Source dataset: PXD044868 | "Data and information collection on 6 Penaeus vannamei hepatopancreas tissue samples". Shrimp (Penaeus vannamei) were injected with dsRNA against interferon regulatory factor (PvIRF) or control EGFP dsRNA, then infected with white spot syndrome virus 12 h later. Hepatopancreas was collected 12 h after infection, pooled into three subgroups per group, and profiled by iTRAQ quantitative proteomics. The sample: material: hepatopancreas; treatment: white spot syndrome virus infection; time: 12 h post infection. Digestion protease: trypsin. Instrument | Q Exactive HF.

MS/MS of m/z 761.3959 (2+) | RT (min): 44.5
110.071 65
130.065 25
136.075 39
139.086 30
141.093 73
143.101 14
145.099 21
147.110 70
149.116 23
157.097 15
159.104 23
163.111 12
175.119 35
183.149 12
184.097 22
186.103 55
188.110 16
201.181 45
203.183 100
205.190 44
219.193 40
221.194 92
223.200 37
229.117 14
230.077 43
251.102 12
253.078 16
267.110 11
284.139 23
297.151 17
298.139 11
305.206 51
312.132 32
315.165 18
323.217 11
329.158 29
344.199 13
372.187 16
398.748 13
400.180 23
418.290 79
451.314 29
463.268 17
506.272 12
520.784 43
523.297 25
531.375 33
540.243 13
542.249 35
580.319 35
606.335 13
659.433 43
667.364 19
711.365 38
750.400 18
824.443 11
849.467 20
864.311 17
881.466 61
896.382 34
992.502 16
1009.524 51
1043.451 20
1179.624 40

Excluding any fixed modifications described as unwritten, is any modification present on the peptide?
Nope.

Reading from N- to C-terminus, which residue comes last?
Arginine, R.

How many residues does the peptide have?
16 amino acid residues.

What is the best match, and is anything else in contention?
DGGIGIQGIMGPPGPR
How sure: very strong, 99%

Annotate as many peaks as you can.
{"175.12": "y1+", "523.30": "y5+", "580.32": "y6+", "711.37": "y7+", "824.44": "y8+", "881.47": "y9+", "1009.52": "y10+", "1179.62": "y12+", "230.08": "b3+", "400.18": "b5+", "506.27": "y5-NH3+", "992.50": "y10-NH3+", "372.19": "a5+"}